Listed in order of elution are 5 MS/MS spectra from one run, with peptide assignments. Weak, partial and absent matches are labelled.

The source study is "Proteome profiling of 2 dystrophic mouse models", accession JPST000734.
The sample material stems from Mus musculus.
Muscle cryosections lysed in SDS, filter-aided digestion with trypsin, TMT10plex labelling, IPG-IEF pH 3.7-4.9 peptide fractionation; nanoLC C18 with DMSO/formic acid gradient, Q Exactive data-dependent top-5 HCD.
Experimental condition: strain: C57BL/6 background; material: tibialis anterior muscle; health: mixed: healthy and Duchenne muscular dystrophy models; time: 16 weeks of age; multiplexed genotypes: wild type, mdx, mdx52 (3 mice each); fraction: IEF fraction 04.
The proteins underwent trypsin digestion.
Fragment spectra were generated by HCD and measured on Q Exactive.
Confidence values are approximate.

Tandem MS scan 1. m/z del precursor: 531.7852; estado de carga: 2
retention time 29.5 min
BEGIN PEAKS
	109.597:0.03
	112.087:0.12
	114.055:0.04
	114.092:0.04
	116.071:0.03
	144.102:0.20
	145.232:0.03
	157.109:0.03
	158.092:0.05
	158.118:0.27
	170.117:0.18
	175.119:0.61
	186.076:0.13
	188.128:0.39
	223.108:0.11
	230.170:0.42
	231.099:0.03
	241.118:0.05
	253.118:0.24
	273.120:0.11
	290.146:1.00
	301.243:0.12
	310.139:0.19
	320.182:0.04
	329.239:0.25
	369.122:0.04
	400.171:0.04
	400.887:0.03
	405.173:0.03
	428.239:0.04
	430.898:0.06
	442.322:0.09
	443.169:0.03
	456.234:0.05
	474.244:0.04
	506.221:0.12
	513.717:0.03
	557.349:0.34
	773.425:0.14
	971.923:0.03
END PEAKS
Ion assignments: 175.119 (y1); 290.146 (y2); 405.173 (y3); 329.239 (b1); 773.425 (b5); 157.109 (y1-H2O); 158.092 (y1-NH3); 273.120 (y2-NH3); 301.243 (a1); 112.087 (imm R-NH3); 230.170 (cleaved tag)
Proposed sequence: (+229.16)-VSLEDDR
Posterior probability: 0.55
Not ruled out: something else (0.45)

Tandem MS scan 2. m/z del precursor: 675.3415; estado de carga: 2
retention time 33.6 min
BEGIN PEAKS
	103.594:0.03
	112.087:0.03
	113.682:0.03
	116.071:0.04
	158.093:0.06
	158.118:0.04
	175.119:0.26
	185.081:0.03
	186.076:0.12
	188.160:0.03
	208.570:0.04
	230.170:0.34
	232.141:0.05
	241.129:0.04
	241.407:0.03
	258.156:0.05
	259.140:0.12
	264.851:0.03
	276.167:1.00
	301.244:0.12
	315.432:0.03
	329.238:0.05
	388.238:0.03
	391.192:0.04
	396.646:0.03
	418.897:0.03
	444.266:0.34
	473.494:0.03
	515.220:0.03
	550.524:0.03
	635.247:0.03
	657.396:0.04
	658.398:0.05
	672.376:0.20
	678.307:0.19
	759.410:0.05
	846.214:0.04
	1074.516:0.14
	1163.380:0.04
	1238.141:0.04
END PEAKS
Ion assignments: 175.119 (y1); 276.167 (y2); 391.192 (y3); 678.307 (y6); 329.238 (b1); 444.266 (b2); 672.376 (b4); 759.410 (b5); 1074.516 (b8); 158.093 (y1-NH3); 258.156 (y2-H2O); 259.140 (y2-NH3); 301.244 (a1); 112.087 (imm R-NH3); 230.170 (cleaved tag)
Proposed sequence: (+229.16)-VDLDSAEDTR
Posterior probability: 0.99
Organism: Mus musculus
Order not fixed by the main ion series: L3-D4, A6-E7

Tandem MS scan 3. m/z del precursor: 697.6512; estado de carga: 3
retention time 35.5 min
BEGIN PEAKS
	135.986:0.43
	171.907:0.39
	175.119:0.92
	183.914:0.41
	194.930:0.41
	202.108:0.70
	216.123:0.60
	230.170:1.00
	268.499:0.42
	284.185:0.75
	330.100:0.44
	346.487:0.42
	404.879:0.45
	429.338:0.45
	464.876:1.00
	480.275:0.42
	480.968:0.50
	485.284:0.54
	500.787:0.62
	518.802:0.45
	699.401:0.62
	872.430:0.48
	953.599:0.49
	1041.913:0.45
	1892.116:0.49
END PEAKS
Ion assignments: no assignments
Proposed sequence: none found

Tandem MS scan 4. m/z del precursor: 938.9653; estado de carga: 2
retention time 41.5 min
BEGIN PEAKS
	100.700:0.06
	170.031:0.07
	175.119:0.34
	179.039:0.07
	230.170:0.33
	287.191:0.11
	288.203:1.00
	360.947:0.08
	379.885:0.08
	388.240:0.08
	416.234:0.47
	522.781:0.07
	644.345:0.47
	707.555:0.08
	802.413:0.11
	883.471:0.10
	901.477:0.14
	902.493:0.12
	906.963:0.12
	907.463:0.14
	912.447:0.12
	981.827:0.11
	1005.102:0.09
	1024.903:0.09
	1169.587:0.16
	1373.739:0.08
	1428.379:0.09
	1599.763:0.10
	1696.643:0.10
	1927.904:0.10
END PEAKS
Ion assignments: 175.119 (y1); 288.203 (y2); 287.191 (b1); 416.234 (b2); 644.345 (b4); 802.413 (b6); 901.477 (b7); 912.447 (y8-CH4SO); 1169.587 (y11-CH4SO); 883.471 (b7-H2O); 388.240 (a2); 906.963 (prec-CH4SO^2); 230.170 (cleaved tag); 907.463 (prec-CH4SO^2 13C)
Proposed sequence: (+229.16)-GEIDASVPEM(+15.99)EADLR
Posterior probability: 0.99
Organism: Mus musculus
Order not fixed by the main ion series: I3-D4, A5-S6, P8-D13

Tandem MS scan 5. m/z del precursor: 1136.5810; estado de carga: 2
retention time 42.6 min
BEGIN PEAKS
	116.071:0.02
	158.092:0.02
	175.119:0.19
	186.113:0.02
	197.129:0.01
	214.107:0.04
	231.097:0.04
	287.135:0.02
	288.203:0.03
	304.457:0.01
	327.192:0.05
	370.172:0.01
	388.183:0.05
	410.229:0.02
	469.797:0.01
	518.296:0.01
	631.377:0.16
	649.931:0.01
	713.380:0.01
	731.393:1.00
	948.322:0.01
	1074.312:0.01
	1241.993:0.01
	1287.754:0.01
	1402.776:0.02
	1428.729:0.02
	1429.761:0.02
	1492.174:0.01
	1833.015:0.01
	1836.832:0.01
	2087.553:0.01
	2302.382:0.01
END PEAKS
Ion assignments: 175.119 (y1); 288.203 (y2); 731.393 (y6); 158.092 (y1-NH3); 231.097 (internal TE)
Proposed sequence: (+229.16)-RC(+57.02)C(+57.02)YRASSVATEQSVLR
Posterior probability: 0.45
Not ruled out: something else (0.55)